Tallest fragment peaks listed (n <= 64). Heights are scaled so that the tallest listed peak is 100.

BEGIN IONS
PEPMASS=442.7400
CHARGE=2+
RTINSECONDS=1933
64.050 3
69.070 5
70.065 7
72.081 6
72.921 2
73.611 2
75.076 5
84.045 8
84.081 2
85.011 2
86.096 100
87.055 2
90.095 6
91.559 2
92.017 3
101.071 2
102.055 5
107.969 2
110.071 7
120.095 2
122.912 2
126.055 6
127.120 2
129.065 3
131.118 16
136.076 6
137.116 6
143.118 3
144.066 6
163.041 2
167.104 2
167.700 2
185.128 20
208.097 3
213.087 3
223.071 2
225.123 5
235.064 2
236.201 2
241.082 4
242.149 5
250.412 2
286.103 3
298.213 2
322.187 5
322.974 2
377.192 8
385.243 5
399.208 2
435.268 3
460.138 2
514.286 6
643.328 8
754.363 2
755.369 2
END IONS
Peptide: IQEESLR(+10)
Match probability: 65%
Lower-ranked matches: LQEESLR(+10) (confidence 30%)
The sequence fits with Ile and with Leu.
Precursor neutral mass: 883.465 Da
Ions assigned (best match): 86.10 is L/I immonium | 185.13 is y1 | 377.19 is y6-H2O^2 | 643.33 is y5 | 84.05 is E-H2O immonium | 514.29 is y4 | 385.24 is y3 | 242.15 is b2 | 102.06 is E immonium | 225.12 is b2-NH3 | 298.21 is y2 | 101.07 is Q immonium | 754.36 is y6-NH3

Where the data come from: The sample under study is from Homo sapiens. Recorded for this sample: strain: HEK293; material: cells; extract: streptavidin pulldown; silac mix: light naive cells vs heavy SBP-tagged eIF4A1-expressing cells. Digestion: trypsin. Instrument = Q Exactive.